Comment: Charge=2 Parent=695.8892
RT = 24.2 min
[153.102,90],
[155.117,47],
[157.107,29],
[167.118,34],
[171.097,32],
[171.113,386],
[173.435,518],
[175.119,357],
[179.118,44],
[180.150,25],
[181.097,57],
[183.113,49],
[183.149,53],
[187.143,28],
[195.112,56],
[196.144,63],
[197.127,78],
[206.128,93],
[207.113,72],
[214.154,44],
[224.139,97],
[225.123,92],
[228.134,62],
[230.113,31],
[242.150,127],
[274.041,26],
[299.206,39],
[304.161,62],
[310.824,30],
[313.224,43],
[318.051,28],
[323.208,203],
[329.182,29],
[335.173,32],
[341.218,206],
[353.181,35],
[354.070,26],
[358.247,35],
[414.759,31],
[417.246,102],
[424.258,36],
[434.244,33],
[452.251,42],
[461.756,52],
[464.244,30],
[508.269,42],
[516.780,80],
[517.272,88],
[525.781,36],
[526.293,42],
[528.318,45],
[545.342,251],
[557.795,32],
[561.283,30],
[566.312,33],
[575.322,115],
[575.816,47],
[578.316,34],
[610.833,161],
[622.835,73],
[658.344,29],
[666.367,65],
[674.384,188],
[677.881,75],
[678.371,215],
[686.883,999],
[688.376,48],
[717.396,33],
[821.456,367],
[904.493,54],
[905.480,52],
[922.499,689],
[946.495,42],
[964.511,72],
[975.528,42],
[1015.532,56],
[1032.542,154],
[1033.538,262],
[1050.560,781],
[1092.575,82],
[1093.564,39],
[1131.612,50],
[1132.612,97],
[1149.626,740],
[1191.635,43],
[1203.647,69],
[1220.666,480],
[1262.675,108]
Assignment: [+42.0106]-KAVQTFEKLER
Conf.: 90%
Calculated monoisotopic mass: 1389.7616 Da | Mass error: +1.6 ppm | Explained intensity: 73% | Cleavages seen: 10 of 10 | Source protein: Polyribonucleotide nucleotidyltransferase (pnp, Q18BI4) | Species: Clostridioides difficile | Residues the ladder does not order: none
Explained peaks: 157.107 = y1-H2O+, 171.113 = b1+, 175.119 = y1+, 214.154 = a2+, 224.139 = b2-H2O+, 225.123 = b2-NH3+, 228.134 = int(VQ), 230.113 = int(QT), 242.150 = b2+, 304.161 = y2+, 313.224 = a3+, 323.208 = b3-H2O+, 329.182 = y5-NH3++, 341.218 = b3+, 417.246 = y3+, 452.251 = b4-NH3+, 461.756 = y7++, 516.780 = y8-H2O++, 517.272 = y8-NH3++, 525.781 = y8++, 528.318 = y4-NH3+, 545.342 = y4+, 566.312 = y9-H2O++, 575.322 = y9++, 610.833 = y10++, 674.384 = y5+, 686.883 = p-H2O++, 717.396 = b6+, 821.456 = y6+, 904.493 = y7-H2O+, 905.480 = y7-NH3+, 922.499 = y7+, 1032.542 = y8-H2O+, 1033.538 = y8-NH3+, 1050.560 = y8+, 1131.612 = y9-H2O+, 1132.612 = y9-NH3+, 1149.626 = y9+, 1203.647 = y10-NH3+, 1220.666 = y10+

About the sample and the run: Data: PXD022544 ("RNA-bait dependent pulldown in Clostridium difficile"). This sample is of Clostridioides difficile 630 origin. Bait RNAs coupled to adaptor-biotin streptavidin Dynabeads M-270; lysate applied, washed, eluted with LDS sample buffer; LC-MS/MS on Orbitrap Fusion. Sample details: strain: 630; material: cell lysate; extract: RNA-bait pull-down eluate (streptavidin beads). Digestion enzyme: trypsin. Which instrument and fragmentation? Orbitrap Fusion and HCD.